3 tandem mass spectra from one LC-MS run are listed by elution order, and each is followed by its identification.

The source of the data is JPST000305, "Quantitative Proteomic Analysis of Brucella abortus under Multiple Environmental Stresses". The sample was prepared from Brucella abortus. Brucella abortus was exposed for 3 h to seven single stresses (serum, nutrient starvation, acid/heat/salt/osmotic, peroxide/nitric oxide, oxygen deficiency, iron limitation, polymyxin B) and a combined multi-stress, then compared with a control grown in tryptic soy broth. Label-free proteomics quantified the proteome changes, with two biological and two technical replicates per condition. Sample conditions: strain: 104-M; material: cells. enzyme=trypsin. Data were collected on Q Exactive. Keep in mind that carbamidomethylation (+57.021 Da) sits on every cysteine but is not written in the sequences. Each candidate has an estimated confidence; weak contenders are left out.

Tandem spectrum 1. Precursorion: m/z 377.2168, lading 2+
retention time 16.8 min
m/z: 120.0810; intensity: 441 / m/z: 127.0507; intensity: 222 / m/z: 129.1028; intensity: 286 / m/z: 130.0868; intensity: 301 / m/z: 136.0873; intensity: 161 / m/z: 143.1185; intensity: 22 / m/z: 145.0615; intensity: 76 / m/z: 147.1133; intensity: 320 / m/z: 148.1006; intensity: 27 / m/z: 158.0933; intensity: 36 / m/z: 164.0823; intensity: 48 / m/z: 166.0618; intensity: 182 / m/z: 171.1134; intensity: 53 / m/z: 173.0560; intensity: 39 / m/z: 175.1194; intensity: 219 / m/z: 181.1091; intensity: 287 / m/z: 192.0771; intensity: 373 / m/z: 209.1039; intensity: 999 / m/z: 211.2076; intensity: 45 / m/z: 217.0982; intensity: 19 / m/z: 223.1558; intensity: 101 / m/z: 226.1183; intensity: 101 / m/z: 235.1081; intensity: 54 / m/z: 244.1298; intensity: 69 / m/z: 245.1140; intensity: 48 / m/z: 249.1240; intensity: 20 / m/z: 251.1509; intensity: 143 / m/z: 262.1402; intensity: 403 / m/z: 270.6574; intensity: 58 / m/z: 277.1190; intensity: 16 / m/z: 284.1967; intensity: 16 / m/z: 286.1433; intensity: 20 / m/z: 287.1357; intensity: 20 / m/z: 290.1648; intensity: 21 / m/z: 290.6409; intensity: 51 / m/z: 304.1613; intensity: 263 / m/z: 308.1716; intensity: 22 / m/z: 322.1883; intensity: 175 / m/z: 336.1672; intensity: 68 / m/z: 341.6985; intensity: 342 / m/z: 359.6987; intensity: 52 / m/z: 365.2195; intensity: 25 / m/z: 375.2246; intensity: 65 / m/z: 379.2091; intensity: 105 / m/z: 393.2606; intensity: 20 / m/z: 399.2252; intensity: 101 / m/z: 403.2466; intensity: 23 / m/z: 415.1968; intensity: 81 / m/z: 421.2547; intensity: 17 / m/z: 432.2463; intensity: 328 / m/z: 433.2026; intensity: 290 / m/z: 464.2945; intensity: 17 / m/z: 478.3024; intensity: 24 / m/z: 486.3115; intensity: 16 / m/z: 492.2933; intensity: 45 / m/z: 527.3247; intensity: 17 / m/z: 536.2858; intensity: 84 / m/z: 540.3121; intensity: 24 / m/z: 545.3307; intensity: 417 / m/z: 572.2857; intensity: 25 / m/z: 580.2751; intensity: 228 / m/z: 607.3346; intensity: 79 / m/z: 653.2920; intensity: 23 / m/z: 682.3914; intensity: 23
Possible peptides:
1. AHLGIDK, 99%
Modifications: none
Intensity explained: 60%
Protein's organism: Brucella abortus
Neutral mass: 752.419 Da
Fragment matches:
m/z: 120.0810; intensity: 441; annotation: ? / m/z: 127.0507; intensity: 222; annotation: ? / m/z: 129.1028; intensity: 286; annotation: y1-18 / m/z: 130.0868; intensity: 301; annotation: y1-17 / m/z: 136.0873; intensity: 161; annotation: ? / m/z: 143.1185; intensity: 22; annotation: int LG-28 / m/z: 145.0615; intensity: 76; annotation: ? / m/z: 147.1133; intensity: 320; annotation: y1 / m/z: 148.1006; intensity: 27; annotation: ? / m/z: 158.0933; intensity: 36; annotation: ? / m/z: 164.0823; intensity: 48; annotation: ? / m/z: 166.0618; intensity: 182; annotation: ? / m/z: 171.1134; intensity: 53; annotation: int LG / m/z: 173.0560; intensity: 39; annotation: ? / m/z: 175.1194; intensity: 219; annotation: ? / m/z: 181.1091; intensity: 287; annotation: a2 / m/z: 192.0771; intensity: 373; annotation: ? / m/z: 209.1039; intensity: 999; annotation: b2 / m/z: 211.2076; intensity: 45; annotation: ? / m/z: 217.0982; intensity: 19; annotation: ? / m/z: 223.1558; intensity: 101; annotation: int HL-28 / m/z: 226.1183; intensity: 101; annotation: ? / m/z: 235.1081; intensity: 54; annotation: ? / m/z: 244.1298; intensity: 69; annotation: y2-18 / m/z: 245.1140; intensity: 48; annotation: y2-17 / m/z: 249.1240; intensity: 20; annotation: ? / m/z: 251.1509; intensity: 143; annotation: int HL / m/z: 262.1402; intensity: 403; annotation: y2 / m/z: 270.6574; intensity: 58; annotation: ? / m/z: 277.1190; intensity: 16; annotation: ? / m/z: 284.1967; intensity: 16; annotation: int LGI / m/z: 286.1433; intensity: 20; annotation: ? / m/z: 287.1357; intensity: 20; annotation: ? / m/z: 290.1648; intensity: 21; annotation: ? / m/z: 290.6409; intensity: 51; annotation: ? / m/z: 304.1613; intensity: 263; annotation: b6^2 / m/z: 308.1716; intensity: 22; annotation: int HLG / m/z: 322.1883; intensity: 175; annotation: b3 / m/z: 336.1672; intensity: 68; annotation: ? / m/z: 341.6985; intensity: 342; annotation: y6^2 / m/z: 359.6987; intensity: 52; annotation: ? / m/z: 365.2195; intensity: 25; annotation: ? / m/z: 375.2246; intensity: 65; annotation: y3 / m/z: 379.2091; intensity: 105; annotation: b4 / m/z: 393.2606; intensity: 20; annotation: ? / m/z: 399.2252; intensity: 101; annotation: int LGID / m/z: 403.2466; intensity: 23; annotation: ? / m/z: 415.1968; intensity: 81; annotation: ? / m/z: 421.2547; intensity: 17; annotation: int HLGI / m/z: 432.2463; intensity: 328; annotation: y4 / m/z: 433.2026; intensity: 290; annotation: ? / m/z: 464.2945; intensity: 17; annotation: ? / m/z: 478.3024; intensity: 24; annotation: ? / m/z: 486.3115; intensity: 16; annotation: ? / m/z: 492.2933; intensity: 45; annotation: b5 / m/z: 527.3247; intensity: 17; annotation: y5-18 / m/z: 536.2858; intensity: 84; annotation: ? / m/z: 540.3121; intensity: 24; annotation: ? / m/z: 545.3307; intensity: 417; annotation: y5 / m/z: 572.2857; intensity: 25; annotation: ? / m/z: 580.2751; intensity: 228; annotation: ? / m/z: 607.3346; intensity: 79; annotation: ? / m/z: 653.2920; intensity: 23; annotation: ? / m/z: 682.3914; intensity: 23; annotation: y6

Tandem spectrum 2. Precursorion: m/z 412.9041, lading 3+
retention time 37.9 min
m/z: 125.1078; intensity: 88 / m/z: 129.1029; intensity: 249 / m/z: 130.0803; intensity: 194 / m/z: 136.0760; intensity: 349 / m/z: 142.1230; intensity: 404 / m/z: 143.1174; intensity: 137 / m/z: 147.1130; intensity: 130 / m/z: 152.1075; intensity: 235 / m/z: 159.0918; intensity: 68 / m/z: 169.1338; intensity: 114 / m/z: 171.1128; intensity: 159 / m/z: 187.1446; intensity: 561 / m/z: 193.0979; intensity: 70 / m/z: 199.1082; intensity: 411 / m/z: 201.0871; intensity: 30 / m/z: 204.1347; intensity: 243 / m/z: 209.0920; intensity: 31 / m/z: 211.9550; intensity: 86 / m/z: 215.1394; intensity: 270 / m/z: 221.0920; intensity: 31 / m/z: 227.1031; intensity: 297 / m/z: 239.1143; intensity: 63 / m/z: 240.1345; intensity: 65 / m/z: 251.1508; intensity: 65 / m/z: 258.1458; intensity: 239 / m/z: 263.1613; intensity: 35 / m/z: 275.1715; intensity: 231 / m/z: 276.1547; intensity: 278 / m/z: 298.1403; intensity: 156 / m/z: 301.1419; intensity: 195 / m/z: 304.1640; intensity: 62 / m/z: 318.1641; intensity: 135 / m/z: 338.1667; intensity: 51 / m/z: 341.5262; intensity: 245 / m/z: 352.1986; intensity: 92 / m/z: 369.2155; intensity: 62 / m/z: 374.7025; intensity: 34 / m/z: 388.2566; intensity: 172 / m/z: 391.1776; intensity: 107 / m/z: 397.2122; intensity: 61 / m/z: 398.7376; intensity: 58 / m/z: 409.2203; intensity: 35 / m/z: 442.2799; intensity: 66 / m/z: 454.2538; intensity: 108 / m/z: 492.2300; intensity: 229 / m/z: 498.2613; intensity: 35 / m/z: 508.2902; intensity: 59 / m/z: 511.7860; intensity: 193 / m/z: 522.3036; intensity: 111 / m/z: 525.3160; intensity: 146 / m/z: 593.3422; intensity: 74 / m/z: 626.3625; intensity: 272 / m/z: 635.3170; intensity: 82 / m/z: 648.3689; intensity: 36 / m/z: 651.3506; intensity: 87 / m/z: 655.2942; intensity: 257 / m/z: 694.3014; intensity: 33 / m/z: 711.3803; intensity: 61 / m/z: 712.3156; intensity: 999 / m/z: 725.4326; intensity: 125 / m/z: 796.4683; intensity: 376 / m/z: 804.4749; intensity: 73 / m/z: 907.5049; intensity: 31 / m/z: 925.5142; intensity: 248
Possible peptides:
1. LTPEAVTHLAGK, 99%
Modifications: none
Intensity explained: 43%
Protein's organism: Brucella abortus
Neutral mass: 1235.690 Da
Fragment matches:
m/z: 125.1078; intensity: 88; annotation: ? / m/z: 129.1029; intensity: 249; annotation: y1-18 / m/z: 130.0803; intensity: 194; annotation: ? / m/z: 136.0760; intensity: 349; annotation: ? / m/z: 142.1230; intensity: 404; annotation: ? / m/z: 143.1174; intensity: 137; annotation: ? / m/z: 147.1130; intensity: 130; annotation: y1 / m/z: 152.1075; intensity: 235; annotation: ? / m/z: 159.0918; intensity: 68; annotation: ? / m/z: 169.1338; intensity: 114; annotation: ? / m/z: 171.1128; intensity: 159; annotation: ? / m/z: 187.1446; intensity: 561; annotation: a2 / m/z: 193.0979; intensity: 70; annotation: ? / m/z: 199.1082; intensity: 411; annotation: ? / m/z: 201.0871; intensity: 30; annotation: ? / m/z: 204.1347; intensity: 243; annotation: y2 / m/z: 209.0920; intensity: 31; annotation: ? / m/z: 211.9550; intensity: 86; annotation: ? / m/z: 215.1394; intensity: 270; annotation: b2 / m/z: 221.0920; intensity: 31; annotation: ? / m/z: 227.1031; intensity: 297; annotation: ? / m/z: 239.1143; intensity: 63; annotation: ? / m/z: 240.1345; intensity: 65; annotation: ? / m/z: 251.1508; intensity: 65; annotation: ? / m/z: 258.1458; intensity: 239; annotation: y3-17 / m/z: 263.1613; intensity: 35; annotation: y5^2 / m/z: 275.1715; intensity: 231; annotation: y3 / m/z: 276.1547; intensity: 278; annotation: ? / m/z: 298.1403; intensity: 156; annotation: int PEA / m/z: 301.1419; intensity: 195; annotation: ? / m/z: 304.1640; intensity: 62; annotation: ? / m/z: 318.1641; intensity: 135; annotation: ? / m/z: 338.1667; intensity: 51; annotation: ? / m/z: 341.5262; intensity: 245; annotation: y10^3 / m/z: 352.1986; intensity: 92; annotation: int THL / m/z: 369.2155; intensity: 62; annotation: ? / m/z: 374.7025; intensity: 34; annotation: ? / m/z: 388.2566; intensity: 172; annotation: y4 / m/z: 391.1776; intensity: 107; annotation: ? / m/z: 397.2122; intensity: 61; annotation: int PEAV / m/z: 398.7376; intensity: 58; annotation: y8^2 / m/z: 409.2203; intensity: 35; annotation: int AVTH / m/z: 442.2799; intensity: 66; annotation: ? / m/z: 454.2538; intensity: 108; annotation: y9-18^2 / m/z: 492.2300; intensity: 229; annotation: ? / m/z: 498.2613; intensity: 35; annotation: ? / m/z: 508.2902; intensity: 59; annotation: y5-17 / m/z: 511.7860; intensity: 193; annotation: y10^2 / m/z: 522.3036; intensity: 111; annotation: ? / m/z: 525.3160; intensity: 146; annotation: y5 / m/z: 593.3422; intensity: 74; annotation: ? / m/z: 626.3625; intensity: 272; annotation: y6 / m/z: 635.3170; intensity: 82; annotation: int PEAVTH / m/z: 648.3689; intensity: 36; annotation: ? / m/z: 651.3506; intensity: 87; annotation: ? / m/z: 655.2942; intensity: 257; annotation: ? / m/z: 694.3014; intensity: 33; annotation: ? / m/z: 711.3803; intensity: 61; annotation: ? / m/z: 712.3156; intensity: 999; annotation: ? / m/z: 725.4326; intensity: 125; annotation: y7 / m/z: 796.4683; intensity: 376; annotation: y8 / m/z: 804.4749; intensity: 73; annotation: ? / m/z: 907.5049; intensity: 31; annotation: y9-18 / m/z: 925.5142; intensity: 248; annotation: y9

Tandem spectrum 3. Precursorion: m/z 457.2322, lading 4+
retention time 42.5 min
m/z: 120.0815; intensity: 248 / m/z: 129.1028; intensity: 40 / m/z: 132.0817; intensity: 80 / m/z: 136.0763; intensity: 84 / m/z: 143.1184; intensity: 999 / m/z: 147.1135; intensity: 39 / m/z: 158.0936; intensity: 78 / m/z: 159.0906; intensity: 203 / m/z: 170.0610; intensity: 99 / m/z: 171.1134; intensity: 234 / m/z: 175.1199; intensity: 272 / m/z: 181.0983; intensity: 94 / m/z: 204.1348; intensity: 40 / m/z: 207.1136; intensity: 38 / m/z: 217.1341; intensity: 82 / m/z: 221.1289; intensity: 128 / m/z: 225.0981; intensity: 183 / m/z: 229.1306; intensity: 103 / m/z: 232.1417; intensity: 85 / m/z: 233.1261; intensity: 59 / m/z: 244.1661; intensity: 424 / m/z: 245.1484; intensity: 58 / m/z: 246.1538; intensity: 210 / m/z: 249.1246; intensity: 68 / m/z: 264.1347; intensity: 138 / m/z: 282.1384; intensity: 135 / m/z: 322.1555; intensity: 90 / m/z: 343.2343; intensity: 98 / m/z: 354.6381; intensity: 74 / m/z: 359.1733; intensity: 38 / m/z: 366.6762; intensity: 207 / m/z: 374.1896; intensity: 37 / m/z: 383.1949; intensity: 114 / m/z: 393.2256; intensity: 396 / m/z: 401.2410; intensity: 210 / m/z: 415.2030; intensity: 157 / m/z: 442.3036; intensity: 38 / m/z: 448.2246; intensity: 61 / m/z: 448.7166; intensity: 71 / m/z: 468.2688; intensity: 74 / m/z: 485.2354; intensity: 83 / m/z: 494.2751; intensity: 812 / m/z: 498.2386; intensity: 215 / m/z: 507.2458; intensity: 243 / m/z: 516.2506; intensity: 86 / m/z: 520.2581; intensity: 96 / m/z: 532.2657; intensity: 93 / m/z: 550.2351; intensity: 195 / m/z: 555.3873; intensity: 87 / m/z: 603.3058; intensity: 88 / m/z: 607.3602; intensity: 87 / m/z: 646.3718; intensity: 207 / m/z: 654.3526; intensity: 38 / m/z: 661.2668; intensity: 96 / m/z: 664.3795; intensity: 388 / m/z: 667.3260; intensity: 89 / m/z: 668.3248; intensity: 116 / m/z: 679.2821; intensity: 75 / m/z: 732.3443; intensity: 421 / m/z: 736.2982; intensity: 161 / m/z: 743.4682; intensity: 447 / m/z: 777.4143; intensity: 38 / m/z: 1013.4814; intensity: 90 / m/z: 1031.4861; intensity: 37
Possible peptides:
1. SHGIHAEPTTMGLTFAR, 99%
Modifications: none
Intensity explained: 58%
Protein's organism: Brucella abortus
Neutral mass: 1824.900 Da
Fragment matches:
m/z: 120.0815; intensity: 248; annotation: immonium F / m/z: 129.1028; intensity: 40; annotation: ? / m/z: 132.0817; intensity: 80; annotation: ? / m/z: 136.0763; intensity: 84; annotation: ? / m/z: 143.1184; intensity: 999; annotation: int GI-28 / m/z: 147.1135; intensity: 39; annotation: ? / m/z: 158.0936; intensity: 78; annotation: y1-17 / m/z: 159.0906; intensity: 203; annotation: ? / m/z: 170.0610; intensity: 99; annotation: ? / m/z: 171.1134; intensity: 234; annotation: int GI / m/z: 175.1199; intensity: 272; annotation: y1 / m/z: 181.0983; intensity: 94; annotation: ? / m/z: 204.1348; intensity: 40; annotation: ? / m/z: 207.1136; intensity: 38; annotation: ? / m/z: 217.1341; intensity: 82; annotation: ? / m/z: 221.1289; intensity: 128; annotation: int TF-28 / m/z: 225.0981; intensity: 183; annotation: b2 / m/z: 229.1306; intensity: 103; annotation: y2-17 / m/z: 232.1417; intensity: 85; annotation: ? / m/z: 233.1261; intensity: 59; annotation: ? / m/z: 244.1661; intensity: 424; annotation: ? / m/z: 245.1484; intensity: 58; annotation: ? / m/z: 246.1538; intensity: 210; annotation: y2 / m/z: 249.1246; intensity: 68; annotation: int TF / m/z: 264.1347; intensity: 138; annotation: ? / m/z: 282.1384; intensity: 135; annotation: ? / m/z: 322.1555; intensity: 90; annotation: ? / m/z: 343.2343; intensity: 98; annotation: ? / m/z: 354.6381; intensity: 74; annotation: ? / m/z: 359.1733; intensity: 38; annotation: ? / m/z: 366.6762; intensity: 207; annotation: b7^2 / m/z: 374.1896; intensity: 37; annotation: ? / m/z: 383.1949; intensity: 114; annotation: ? / m/z: 393.2256; intensity: 396; annotation: y3 / m/z: 401.2410; intensity: 210; annotation: ? / m/z: 415.2030; intensity: 157; annotation: b8^2 / m/z: 442.3036; intensity: 38; annotation: ? / m/z: 448.2246; intensity: 61; annotation: ? / m/z: 448.7166; intensity: 71; annotation: ? / m/z: 468.2688; intensity: 74; annotation: ? / m/z: 485.2354; intensity: 83; annotation: ? / m/z: 494.2751; intensity: 812; annotation: y4 / m/z: 498.2386; intensity: 215; annotation: ? / m/z: 507.2458; intensity: 243; annotation: b10-18^2 / m/z: 516.2506; intensity: 86; annotation: b10^2 / m/z: 520.2581; intensity: 96; annotation: ? / m/z: 532.2657; intensity: 93; annotation: b5 / m/z: 550.2351; intensity: 195; annotation: ? / m/z: 555.3873; intensity: 87; annotation: ? / m/z: 603.3058; intensity: 88; annotation: b6 / m/z: 607.3602; intensity: 87; annotation: y5 / m/z: 646.3718; intensity: 207; annotation: y6-18 / m/z: 654.3526; intensity: 38; annotation: ? / m/z: 661.2668; intensity: 96; annotation: ? / m/z: 664.3795; intensity: 388; annotation: y6 / m/z: 667.3260; intensity: 89; annotation: ? / m/z: 668.3248; intensity: 116; annotation: ? / m/z: 679.2821; intensity: 75; annotation: ? / m/z: 732.3443; intensity: 421; annotation: b7 / m/z: 736.2982; intensity: 161; annotation: ? / m/z: 743.4682; intensity: 447; annotation: ? / m/z: 777.4143; intensity: 38; annotation: y7-18 / m/z: 1013.4814; intensity: 90; annotation: b10-18 / m/z: 1031.4861; intensity: 37; annotation: b10